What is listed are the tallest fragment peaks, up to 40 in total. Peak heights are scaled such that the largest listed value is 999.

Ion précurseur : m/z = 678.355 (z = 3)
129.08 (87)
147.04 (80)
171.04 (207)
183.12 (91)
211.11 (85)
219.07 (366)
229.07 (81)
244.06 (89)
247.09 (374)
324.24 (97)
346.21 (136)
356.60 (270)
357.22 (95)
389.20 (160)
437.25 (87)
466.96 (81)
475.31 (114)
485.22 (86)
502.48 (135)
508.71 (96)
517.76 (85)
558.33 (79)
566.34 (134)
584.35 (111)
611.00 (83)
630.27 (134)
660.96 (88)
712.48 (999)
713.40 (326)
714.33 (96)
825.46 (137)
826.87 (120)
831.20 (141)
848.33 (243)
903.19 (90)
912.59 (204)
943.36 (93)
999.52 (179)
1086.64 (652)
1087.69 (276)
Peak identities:
147.04,y1
389.20,y3
502.48,y4
712.48,y6
825.46,y7
912.59,y8
999.52,y9
1086.64,y10
247.09,b2
346.21,b3
475.31,b4
848.33,b8
517.76,b10^2
129.08,y1-H2O
485.22,y4-NH3
229.07,b2-H2O
558.33,b5-H2O
508.71,b10-H2O^2
219.07,a2
713.40,y6 13C
1087.69,y10 13C
Top hit: DMVETGNTVSSSIPLLLEK
Assignment confidence: uncertain
Competing matches: DMVETGNTVSSSIPLLIEK (uncertain)

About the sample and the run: Digestion protease: trypsin. Tandem mass spectra were obtained on Orbitrap Fusion by means of HCD fragmentation. Fragment m/z values are accurate only to about 0.5.